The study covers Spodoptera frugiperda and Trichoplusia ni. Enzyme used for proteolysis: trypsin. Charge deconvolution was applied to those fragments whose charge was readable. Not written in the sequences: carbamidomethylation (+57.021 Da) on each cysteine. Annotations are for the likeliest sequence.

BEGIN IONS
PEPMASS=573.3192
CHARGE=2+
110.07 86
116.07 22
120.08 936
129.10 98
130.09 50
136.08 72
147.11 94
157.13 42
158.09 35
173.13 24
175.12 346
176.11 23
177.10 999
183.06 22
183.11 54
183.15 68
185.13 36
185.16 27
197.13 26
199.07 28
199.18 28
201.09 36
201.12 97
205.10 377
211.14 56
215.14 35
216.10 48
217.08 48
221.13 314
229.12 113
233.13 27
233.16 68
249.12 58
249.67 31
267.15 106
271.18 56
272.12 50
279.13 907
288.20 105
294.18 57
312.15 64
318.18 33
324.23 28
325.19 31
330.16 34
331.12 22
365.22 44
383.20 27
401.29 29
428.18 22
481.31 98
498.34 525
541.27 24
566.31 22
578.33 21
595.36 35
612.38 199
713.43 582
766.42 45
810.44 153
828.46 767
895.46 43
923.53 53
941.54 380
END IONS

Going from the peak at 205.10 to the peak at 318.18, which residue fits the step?
The residue matching the gap of 113.08 is leucine or isoleucine (L/I), residue mass 113.08.

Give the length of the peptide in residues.
Residues: 10.

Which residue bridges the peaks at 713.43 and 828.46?
That is a gap of 115.03, so it matches aspartate (D) (residue mass 115.03).

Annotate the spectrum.
y1 +R: 175.12
y2 +I: 288.20
y3 +I: 401.29
y4 +P: 498.34
y5 +N: 612.38
y6 +T: 713.43
y7 +D: 828.46
y8 +L: 941.54
b2 +GF: 205.10
b3 +L: 318.18
y1-NH3: 158.09
y2-NH3: 271.18
y4-NH3: 481.31
y5-NH3: 595.36
y7-H2O: 810.44
y8-H2O: 923.53
a2: 177.10
int. PI-CO: 183.15
int. DT-H2O: 199.07
int. LD-CO: 201.12
int. PI: 211.14
int. TN: 216.10
int. DT: 217.08
int. LD: 229.12
int. LDT-H2O: 312.15
int. PII: 324.23
int. NPI: 325.19
int. LDT: 330.16
int. DTN: 331.12
int. DTNP: 428.18
imm F: 120.08

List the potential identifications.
{"GFLDTNPIIR": "99%"}

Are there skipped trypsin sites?
There are none.

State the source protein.
N-terminal kinase-like protein (LOC118275286, A0A2H1W7J0, Spodoptera frugiperda), residues 399 to 408.